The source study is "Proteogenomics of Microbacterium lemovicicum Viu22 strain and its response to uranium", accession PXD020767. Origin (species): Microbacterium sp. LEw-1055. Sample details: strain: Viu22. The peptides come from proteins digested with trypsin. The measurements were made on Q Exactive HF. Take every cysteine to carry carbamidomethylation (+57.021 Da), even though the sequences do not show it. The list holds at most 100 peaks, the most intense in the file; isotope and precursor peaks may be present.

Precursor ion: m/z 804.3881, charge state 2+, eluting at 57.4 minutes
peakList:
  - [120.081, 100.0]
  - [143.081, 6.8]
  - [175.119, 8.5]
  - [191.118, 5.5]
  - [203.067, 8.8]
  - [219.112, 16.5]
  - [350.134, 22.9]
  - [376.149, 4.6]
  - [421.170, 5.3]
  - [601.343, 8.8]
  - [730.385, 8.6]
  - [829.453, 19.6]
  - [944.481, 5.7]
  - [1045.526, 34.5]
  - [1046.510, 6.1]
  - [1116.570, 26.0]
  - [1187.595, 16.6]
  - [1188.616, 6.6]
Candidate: SDFAAATDVEQGQLR (confidence 99%)
Molecular formula: C67H106N20O26 | Explained intensity: 94%
Annotation: immonium F 120.081 | internal AA 143.081 | y1 175.119 | internal FA-CO 191.118 | b2 203.067 | internal FA 219.112 | b3 350.134 | b4 421.170 | y5 601.343 | y6 730.385 | y7 829.453 | y8 944.481 | y9 1045.526 | y10 1116.570 | y11 1187.595